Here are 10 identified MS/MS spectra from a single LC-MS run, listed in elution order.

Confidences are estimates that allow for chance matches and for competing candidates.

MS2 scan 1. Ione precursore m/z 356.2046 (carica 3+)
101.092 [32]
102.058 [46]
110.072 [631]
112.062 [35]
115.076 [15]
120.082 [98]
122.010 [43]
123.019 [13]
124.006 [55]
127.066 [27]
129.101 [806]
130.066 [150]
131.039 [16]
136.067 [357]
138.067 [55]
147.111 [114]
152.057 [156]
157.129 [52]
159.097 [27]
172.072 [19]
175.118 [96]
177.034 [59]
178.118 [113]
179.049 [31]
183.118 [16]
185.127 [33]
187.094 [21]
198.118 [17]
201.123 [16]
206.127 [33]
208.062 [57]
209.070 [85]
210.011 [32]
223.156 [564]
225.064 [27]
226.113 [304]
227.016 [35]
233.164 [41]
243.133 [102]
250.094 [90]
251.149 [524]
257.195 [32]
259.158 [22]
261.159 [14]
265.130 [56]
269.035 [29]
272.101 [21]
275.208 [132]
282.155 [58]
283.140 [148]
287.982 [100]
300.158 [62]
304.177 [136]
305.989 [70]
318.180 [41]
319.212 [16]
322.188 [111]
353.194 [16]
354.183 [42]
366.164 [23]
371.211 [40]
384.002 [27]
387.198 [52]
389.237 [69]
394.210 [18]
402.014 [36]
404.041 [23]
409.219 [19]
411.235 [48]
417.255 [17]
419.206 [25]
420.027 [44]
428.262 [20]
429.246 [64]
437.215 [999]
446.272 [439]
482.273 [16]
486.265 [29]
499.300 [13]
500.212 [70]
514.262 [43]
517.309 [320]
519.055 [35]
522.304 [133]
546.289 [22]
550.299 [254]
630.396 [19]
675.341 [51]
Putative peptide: HIADLAGNKK, near certain, 99%
Explained peaks:
  147.111 y1
  275.208 y2
  446.272 y4
  517.309 y5
  259.158 y5++
  630.396 y6
  251.149 b2
  322.188 b3
  437.215 b4
  550.299 b5
  129.101 y1-H2O
  257.195 y2-H2O
  428.262 y4-H2O
  429.246 y4-NH3
  304.177 b3-H2O
  419.206 b4-H2O
  223.156 a2
  409.219 a4
  522.304 a5
  172.072 int(GN)
  185.127 int(IA)
  300.158 int(IAD)
  110.072 imm H

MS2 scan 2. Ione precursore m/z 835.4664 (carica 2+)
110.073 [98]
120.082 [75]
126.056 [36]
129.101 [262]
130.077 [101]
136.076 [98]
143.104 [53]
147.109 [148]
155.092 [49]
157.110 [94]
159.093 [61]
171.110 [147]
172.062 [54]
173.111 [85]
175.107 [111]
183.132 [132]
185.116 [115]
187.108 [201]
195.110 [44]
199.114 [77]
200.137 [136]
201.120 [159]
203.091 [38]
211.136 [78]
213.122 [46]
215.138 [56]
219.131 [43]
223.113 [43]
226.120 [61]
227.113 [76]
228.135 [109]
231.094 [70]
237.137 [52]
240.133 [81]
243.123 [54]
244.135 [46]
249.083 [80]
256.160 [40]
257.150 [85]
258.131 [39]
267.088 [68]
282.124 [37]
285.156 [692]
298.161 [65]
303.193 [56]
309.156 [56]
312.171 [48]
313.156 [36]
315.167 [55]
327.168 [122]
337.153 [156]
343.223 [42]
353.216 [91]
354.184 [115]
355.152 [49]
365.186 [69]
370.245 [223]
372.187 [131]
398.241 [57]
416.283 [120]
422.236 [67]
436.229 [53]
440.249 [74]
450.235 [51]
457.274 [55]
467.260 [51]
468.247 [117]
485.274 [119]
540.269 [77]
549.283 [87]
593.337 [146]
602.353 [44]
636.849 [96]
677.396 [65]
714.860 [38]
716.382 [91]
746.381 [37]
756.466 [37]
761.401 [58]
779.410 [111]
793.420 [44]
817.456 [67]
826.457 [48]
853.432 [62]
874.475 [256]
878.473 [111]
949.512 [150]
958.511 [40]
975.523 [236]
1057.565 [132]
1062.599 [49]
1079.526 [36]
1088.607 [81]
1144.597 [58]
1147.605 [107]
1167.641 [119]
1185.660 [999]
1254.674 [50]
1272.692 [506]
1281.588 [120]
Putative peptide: LGNISPLTGTNGEIRK, near certain, 99%
Explained peaks:
  817.456 y7
  874.475 y8
  975.523 y9
  1088.607 y10
  1185.660 y11
  593.337 y11++
  1272.692 y12
  636.849 y12++
  285.156 b3
  398.241 b4
  485.274 b5
  129.101 y1-H2O
  1167.641 y11-H2O
  1254.674 y12-H2O
  467.260 b5-H2O
  468.247 b5-NH3
  677.396 b7-H2O
  370.245 a4
  457.274 a5
  826.457 p-H2O++
  315.167 int(NIS)
  372.187 int(GNIS)

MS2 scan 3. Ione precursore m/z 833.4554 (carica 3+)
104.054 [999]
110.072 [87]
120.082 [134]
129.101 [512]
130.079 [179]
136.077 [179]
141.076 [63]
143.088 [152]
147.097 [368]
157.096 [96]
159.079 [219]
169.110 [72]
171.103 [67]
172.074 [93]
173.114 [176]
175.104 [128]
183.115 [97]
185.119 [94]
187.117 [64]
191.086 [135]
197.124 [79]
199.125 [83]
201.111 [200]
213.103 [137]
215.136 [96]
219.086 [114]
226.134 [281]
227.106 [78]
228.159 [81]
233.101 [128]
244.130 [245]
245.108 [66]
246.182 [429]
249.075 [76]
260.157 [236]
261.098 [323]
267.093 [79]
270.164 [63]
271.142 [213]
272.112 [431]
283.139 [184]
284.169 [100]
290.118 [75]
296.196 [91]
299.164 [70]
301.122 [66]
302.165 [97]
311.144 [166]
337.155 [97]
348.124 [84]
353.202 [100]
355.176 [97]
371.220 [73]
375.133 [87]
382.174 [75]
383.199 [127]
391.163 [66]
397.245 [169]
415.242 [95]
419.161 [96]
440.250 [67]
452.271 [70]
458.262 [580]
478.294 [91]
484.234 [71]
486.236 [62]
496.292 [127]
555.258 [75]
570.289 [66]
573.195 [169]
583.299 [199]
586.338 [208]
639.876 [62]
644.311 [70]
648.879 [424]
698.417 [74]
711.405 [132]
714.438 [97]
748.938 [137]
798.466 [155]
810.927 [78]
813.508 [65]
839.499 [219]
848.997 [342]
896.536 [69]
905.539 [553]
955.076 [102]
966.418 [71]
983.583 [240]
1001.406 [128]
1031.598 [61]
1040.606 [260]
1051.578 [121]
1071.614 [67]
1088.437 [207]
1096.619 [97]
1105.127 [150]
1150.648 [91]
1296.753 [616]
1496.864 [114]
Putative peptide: ASMENGVLTVTVPKEEVKKPDVK, near certain, 99%
Explained peaks:
  246.182 y2
  458.262 y4
  1071.614 y9
  1296.753 y11
  648.879 y11++
  698.417 y12++
  1496.864 y13
  748.938 y13++
  798.466 y14++
  848.997 y15++
  905.539 y16++
  955.076 y17++
  983.583 y18++
  1040.606 y19++
  1105.127 y20++
  159.079 b2
  290.118 b3
  419.161 b4
  129.101 y1-H2O
  440.250 y4-H2O
  639.876 y11-H2O++
  896.536 y16-H2O++
  1031.598 y19-H2O++
  1096.619 y20-NH3++
  573.195 b6-NH3
  391.163 a4
  271.142 int(NGV)
  348.124 int(SME)
  375.133 int(MEN)
  397.245 int(VTVP)
  711.405 int(PKEEVK)
  104.054 imm M

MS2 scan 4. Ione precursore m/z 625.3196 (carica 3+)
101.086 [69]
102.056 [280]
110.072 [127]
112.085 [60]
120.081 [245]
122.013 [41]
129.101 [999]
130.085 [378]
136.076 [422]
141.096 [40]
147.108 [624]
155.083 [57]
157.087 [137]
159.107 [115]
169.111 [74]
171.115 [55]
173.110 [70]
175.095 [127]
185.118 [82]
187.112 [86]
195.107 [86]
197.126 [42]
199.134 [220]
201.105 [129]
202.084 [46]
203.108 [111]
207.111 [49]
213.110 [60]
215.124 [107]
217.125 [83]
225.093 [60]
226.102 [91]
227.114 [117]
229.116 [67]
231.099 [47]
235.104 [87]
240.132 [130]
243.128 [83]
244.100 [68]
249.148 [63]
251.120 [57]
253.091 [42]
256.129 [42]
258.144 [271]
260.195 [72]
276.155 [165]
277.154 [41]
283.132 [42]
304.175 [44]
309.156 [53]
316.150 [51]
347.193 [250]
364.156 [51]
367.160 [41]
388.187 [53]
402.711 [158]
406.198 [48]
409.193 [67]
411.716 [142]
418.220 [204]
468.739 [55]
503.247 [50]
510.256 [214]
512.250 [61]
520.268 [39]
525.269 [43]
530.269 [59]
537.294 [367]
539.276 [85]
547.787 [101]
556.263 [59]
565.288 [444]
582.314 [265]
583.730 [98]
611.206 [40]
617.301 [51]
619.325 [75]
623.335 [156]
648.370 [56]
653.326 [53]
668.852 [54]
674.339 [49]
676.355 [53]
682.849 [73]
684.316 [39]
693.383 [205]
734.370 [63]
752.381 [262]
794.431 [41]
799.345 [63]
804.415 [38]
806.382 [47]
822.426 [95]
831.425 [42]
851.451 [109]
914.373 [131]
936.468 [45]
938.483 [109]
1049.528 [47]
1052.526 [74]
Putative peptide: RFNFKENSVELYAEK, near certain, 99%
Explained peaks:
  276.155 y2
  347.193 y3
  510.256 y4
  623.335 y5
  752.381 y6
  851.451 y7
  938.483 y8
  1052.526 y9
  304.175 b2
  418.220 b3
  565.288 b4
  693.383 b5
  822.426 b6
  411.716 b6++
  936.468 b7
  468.739 b7++
  512.250 b8++
  682.849 b11++
  129.101 y1-H2O
  130.085 y1-NH3
  258.144 y2-H2O
  734.370 y6-H2O
  676.355 b5-NH3
  804.415 b6-H2O
  402.711 b6-H2O++
  503.247 b8-H2O++
  617.301 b10-H2O++
  674.339 b11-NH3++
  537.294 a4
  794.431 a6
  316.150 int(SVE)
  388.187 int(ELY-H2O)
  406.198 int(ELY)
  102.056 imm E
  112.085 imm R-NH3
  120.081 imm F
  136.076 imm Y

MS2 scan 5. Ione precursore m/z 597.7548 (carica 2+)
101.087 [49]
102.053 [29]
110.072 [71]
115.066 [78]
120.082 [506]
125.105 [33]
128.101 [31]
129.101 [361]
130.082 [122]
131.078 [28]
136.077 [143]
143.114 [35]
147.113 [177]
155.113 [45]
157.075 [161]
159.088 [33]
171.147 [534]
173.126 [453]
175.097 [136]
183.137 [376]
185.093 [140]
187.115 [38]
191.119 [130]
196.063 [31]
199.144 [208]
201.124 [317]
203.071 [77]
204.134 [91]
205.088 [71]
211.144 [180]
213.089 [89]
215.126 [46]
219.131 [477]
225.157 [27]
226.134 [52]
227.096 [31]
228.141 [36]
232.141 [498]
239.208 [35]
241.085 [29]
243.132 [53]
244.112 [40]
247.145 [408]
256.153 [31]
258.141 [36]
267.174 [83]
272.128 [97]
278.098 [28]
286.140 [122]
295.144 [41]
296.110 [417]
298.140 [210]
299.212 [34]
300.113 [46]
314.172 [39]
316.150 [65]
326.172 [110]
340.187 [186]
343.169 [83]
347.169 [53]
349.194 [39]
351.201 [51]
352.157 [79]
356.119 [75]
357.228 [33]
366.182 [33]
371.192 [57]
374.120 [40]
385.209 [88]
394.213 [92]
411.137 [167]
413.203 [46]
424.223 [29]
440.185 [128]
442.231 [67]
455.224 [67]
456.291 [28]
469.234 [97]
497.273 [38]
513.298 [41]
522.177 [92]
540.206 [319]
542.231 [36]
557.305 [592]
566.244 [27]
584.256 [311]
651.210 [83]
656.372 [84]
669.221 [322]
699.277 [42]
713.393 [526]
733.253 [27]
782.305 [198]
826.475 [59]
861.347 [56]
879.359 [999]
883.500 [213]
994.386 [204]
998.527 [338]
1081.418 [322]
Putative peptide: ISDPLEEDC(mmts)K, near certain, 99%
Explained peaks:
  147.113 y1
  296.110 y2
  411.137 y3
  669.221 y5
  782.305 y6
  879.359 y7
  440.185 y7++
  994.386 y8
  1081.418 y9
  201.124 b2
  316.150 b3
  413.203 b4
  129.101 y1-H2O
  278.098 y2-H2O
  651.210 y5-H2O
  861.347 y7-H2O
  298.140 b3-H2O
  385.209 a4
  326.172 int(DPL)
  340.187 int(PLE)
  374.120 int(EED)
  584.256 int(PLEED)
  733.253 int(PLEEDC(mmts))

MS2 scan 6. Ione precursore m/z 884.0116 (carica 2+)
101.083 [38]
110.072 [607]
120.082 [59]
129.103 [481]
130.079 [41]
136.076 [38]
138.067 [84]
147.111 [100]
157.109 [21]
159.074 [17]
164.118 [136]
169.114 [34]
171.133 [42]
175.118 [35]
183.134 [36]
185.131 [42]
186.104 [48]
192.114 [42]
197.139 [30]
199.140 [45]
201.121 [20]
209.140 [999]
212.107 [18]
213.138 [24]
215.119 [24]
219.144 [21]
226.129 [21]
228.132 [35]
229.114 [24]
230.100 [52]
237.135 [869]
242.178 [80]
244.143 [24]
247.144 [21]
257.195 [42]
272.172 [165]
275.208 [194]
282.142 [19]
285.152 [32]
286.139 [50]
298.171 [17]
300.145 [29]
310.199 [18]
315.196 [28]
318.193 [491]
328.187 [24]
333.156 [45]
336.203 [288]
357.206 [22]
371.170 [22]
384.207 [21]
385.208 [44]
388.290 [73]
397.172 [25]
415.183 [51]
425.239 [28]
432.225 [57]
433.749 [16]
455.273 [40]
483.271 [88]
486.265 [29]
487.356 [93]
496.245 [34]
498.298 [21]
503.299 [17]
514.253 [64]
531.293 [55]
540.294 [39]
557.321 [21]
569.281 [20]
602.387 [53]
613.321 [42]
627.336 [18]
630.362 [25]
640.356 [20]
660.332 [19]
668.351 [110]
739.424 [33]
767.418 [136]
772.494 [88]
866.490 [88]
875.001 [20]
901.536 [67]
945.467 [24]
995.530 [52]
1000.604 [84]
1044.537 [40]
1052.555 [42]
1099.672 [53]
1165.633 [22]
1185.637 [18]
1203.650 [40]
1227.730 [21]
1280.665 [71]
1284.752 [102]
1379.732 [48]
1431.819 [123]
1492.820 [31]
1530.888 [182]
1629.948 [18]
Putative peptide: HVVFGQVVEGLDVIKK, near certain, 99%
Explained peaks:
  147.111 y1
  275.208 y2
  388.290 y3
  487.356 y4
  602.387 y5
  772.494 y7
  901.536 y8
  1000.604 y9
  1099.672 y10
  1227.730 y11
  1284.752 y12
  1431.819 y13
  1530.888 y14
  1629.948 y15
  237.135 b2
  336.203 b3
  483.271 b4
  540.294 b5
  668.351 b6
  767.418 b7
  866.490 b8
  433.749 b8++
  995.530 b9
  1052.555 b10
  1165.633 b11
  1280.665 b12
  1379.732 b13
  1492.820 b14
  129.103 y1-H2O
  257.195 y2-H2O
  318.193 b3-H2O
  425.239 b8-NH3++
  209.140 a2
  640.356 a6
  739.424 a7
  875.001 p-H2O++
  228.132 int(QV)
  247.144 int(VF)
  286.139 int(VEG)
  328.187 int(VVE)
  333.156 int(FGQ)
  385.208 int(VVEG)
  415.183 int(EGLD)
  432.225 int(VFGQ)
  110.072 imm H
  120.082 imm F

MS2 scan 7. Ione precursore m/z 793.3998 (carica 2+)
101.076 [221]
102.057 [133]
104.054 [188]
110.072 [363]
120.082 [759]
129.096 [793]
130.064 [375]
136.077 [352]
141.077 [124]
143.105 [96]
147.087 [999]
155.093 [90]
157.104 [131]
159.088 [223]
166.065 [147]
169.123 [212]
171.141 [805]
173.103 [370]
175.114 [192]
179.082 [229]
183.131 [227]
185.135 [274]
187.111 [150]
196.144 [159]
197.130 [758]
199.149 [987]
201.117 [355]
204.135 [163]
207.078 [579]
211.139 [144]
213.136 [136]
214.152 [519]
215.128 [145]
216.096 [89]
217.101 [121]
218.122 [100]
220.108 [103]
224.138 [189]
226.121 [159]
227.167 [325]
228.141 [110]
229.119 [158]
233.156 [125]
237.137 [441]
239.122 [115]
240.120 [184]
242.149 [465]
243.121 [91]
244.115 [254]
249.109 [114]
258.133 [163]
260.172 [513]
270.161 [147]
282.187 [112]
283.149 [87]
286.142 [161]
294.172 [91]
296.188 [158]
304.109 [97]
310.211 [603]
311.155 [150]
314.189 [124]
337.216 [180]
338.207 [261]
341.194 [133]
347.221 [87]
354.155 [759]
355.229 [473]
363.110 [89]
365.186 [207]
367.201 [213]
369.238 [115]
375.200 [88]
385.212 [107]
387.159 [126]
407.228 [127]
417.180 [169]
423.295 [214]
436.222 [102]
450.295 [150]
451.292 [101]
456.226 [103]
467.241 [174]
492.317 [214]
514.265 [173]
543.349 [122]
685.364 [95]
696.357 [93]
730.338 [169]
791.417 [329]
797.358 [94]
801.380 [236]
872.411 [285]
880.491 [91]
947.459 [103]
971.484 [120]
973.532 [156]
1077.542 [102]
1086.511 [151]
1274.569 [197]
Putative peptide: VVIGMDVAASEFYGK, very likely, 90%
Explained peaks:
  204.135 y2
  367.201 y3
  514.265 y4
  730.338 y6
  801.380 y7
  872.411 y8
  971.484 y9
  1086.511 y10
  1274.569 y12
  104.054 imm M
  120.082 imm F
  136.077 imm Y

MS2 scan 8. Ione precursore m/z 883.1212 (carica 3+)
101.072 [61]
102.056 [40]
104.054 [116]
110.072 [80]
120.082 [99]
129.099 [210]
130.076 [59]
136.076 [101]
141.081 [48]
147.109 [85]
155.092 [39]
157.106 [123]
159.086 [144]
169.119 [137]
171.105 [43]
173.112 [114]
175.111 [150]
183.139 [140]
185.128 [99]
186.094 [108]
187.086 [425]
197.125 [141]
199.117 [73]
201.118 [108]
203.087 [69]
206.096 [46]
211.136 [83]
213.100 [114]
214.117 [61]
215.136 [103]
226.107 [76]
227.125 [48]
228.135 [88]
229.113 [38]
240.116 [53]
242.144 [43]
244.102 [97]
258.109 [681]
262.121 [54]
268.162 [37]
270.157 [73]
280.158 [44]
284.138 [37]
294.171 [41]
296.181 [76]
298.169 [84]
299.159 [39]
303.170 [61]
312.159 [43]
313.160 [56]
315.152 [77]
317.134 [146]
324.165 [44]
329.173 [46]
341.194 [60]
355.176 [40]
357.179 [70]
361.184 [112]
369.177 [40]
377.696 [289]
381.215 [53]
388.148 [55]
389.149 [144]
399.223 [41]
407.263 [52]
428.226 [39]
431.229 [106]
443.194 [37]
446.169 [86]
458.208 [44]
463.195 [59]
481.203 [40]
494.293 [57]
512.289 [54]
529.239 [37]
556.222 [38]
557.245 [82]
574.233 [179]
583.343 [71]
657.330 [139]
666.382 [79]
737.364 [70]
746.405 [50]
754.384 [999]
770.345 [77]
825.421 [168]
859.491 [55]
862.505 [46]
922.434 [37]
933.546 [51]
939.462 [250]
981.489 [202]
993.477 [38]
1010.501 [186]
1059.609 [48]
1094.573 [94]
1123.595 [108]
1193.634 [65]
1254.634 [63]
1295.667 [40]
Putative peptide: DAAMGQPVPISTLATALANAPPEQQR, near certain, 99%
Explained peaks:
  657.330 y5
  329.173 y5++
  754.384 y6
  377.696 y6++
  825.421 y7
  939.462 y8
  1010.501 y9
  1123.595 y10
  1295.667 y12
  258.109 b3
  389.149 b4
  446.169 b5
  574.233 b6
  770.345 b8
  737.364 y6-NH3
  369.177 y6-NH3++
  922.434 y8-NH3
  993.477 y9-NH3
  556.222 b6-H2O
  399.223 int(PIST)
  407.263 int(PVPI)
  583.343 int(PISTLA)
  101.072 imm Q
  102.056 imm E
  104.054 imm M

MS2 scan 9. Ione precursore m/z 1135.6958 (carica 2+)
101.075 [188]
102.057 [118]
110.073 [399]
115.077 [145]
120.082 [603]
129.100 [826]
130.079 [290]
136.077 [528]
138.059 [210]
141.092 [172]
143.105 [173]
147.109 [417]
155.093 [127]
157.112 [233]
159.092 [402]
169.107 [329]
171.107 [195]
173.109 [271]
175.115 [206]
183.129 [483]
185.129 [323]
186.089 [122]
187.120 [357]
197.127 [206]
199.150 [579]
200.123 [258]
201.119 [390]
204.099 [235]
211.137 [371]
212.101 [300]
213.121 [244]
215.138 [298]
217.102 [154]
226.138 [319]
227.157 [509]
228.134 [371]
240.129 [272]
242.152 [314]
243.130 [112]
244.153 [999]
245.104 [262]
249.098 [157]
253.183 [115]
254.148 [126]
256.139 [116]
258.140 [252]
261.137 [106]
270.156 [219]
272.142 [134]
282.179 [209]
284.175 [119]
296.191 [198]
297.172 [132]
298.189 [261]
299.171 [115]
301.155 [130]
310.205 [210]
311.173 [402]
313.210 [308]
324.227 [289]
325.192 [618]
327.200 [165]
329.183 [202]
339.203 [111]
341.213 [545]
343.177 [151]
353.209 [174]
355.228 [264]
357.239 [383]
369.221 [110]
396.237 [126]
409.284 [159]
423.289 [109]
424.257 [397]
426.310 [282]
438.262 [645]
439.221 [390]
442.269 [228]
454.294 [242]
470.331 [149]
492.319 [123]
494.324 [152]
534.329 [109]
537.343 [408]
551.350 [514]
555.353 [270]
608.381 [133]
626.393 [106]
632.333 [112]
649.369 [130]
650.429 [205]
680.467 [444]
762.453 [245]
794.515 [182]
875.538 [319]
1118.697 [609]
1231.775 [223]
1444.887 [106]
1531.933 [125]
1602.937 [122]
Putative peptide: LLAGVTIASGGVLPNINPILLPK, very likely, 90%
Explained peaks:
  470.331 y4
  680.467 y6
  794.515 y7
  1118.697 y10
  1231.775 y11
  1444.887 y14
  1531.933 y15
  1602.937 y16
  355.228 b4
  454.294 b5
  555.353 b6
  537.343 b6-H2O
  650.429 b7-H2O
  426.310 a5

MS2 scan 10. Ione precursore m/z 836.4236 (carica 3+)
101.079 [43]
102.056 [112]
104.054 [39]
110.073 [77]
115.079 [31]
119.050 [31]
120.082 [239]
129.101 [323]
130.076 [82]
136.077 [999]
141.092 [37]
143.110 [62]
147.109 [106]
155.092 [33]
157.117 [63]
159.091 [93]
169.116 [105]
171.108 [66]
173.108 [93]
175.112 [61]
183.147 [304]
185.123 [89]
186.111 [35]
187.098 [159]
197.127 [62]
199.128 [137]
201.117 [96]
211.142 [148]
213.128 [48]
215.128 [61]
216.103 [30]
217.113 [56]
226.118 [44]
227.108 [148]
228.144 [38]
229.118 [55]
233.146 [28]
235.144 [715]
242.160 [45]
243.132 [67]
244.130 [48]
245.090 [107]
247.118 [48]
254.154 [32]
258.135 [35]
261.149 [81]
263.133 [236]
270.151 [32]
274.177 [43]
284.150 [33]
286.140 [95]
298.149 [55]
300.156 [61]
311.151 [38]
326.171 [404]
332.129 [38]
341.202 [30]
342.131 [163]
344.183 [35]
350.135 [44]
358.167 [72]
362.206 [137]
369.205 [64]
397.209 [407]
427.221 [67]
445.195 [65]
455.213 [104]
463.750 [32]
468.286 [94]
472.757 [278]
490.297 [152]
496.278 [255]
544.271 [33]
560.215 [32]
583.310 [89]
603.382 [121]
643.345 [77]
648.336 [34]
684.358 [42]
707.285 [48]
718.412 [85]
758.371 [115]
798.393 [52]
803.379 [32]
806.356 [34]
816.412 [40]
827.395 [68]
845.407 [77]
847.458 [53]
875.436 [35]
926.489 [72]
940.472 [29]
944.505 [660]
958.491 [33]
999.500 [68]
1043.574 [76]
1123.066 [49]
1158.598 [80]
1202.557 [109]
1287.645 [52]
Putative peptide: VYPLDAVFDSLEDVPEDIKTNK, near certain, 99%
Explained peaks:
  362.206 y3
  490.297 y4
  603.382 y5
  718.412 y6
  847.458 y7
  944.505 y8
  472.757 y8++
  1043.574 y9
  1158.598 y10
  1287.645 y11
  875.436 y15++
  1123.066 y20++
  129.101 y1-H2O
  244.130 y2-NH3
  926.489 y8-H2O
  463.750 y8-H2O++
  235.144 a2
  286.140 int(DAV)
  300.156 int(LDA)
  326.171 int(PLD)
  342.131 int(PED)
  350.135 int(FDS)
  397.209 int(PLDA)
  445.195 int(DSLE)
  455.213 int(PEDI)
  496.278 int(PLDAV)
  583.310 int(PEDIK)
  643.345 int(PLDAVF)
  684.358 int(PEDIKT)
  102.056 imm E
  120.082 imm F
  136.077 imm Y

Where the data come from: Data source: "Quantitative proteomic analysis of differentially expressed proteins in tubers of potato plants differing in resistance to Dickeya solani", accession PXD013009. The material is from Solanum tuberosum. Conditions of this sample: material: tuber tissue. Proteins were proteolysed with trypsin. Acquisition was done on Q Exactive.